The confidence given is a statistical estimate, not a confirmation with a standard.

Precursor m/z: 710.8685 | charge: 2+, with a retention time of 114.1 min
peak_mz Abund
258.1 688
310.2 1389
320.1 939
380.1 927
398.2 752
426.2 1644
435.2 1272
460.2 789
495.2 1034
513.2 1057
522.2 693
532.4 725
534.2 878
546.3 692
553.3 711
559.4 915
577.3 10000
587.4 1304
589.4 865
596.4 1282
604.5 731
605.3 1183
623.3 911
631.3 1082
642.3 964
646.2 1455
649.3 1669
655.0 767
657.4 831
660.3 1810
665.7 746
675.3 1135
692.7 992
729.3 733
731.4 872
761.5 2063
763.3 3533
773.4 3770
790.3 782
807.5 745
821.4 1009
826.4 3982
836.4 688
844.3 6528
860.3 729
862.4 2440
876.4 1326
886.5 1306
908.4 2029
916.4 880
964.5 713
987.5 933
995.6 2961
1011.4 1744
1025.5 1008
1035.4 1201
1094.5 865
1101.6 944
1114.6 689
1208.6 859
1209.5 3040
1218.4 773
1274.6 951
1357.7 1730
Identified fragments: 310.2 = y2 +YK, 577.3 = y5 +PGL, 761.5 = y7 +AI, 908.4 = y8 +F, 995.6 = y9 +S, 426.2 = b5, 513.2 = b6 +S, 660.3 = b7 +F, 731.4 = b8 +A, 844.3 = b9 +I, 1274.6 = b13, 559.4 = y5-H2O, 1114.6 = y10-H2O, 495.2 = b6-H2O, 642.3 = b7-H2O, 826.4 = b9-H2O, 398.2 = a5
Assignment: GSSGHSFAIPGLYK
Probability correct: 0.99
Elemental formula: C65H97N17O19
Calculated monoisotopic mass: 1419.7147 Da
Error: +5.5 ppm
Intensity explained: 42%
Backbone bonds with an ion: 7 of 13
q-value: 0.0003
Observed mass: 1419.722 Da
Order taken from the database: G1-H5, P10-L12

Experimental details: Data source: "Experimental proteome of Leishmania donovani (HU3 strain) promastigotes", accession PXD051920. Taxonomy: Leishmania donovani. Conditions of this sample: strain: HU3; material: promastigote cells; time: mid-logarithmic growth phase; medium: RPMI with 10% fetal bovine serum and hemin. Digestion protease: trypsin. Mass spectrometer: LTQ Orbitrap Velos. Expect fragment mass errors of up to 0.5 m/z.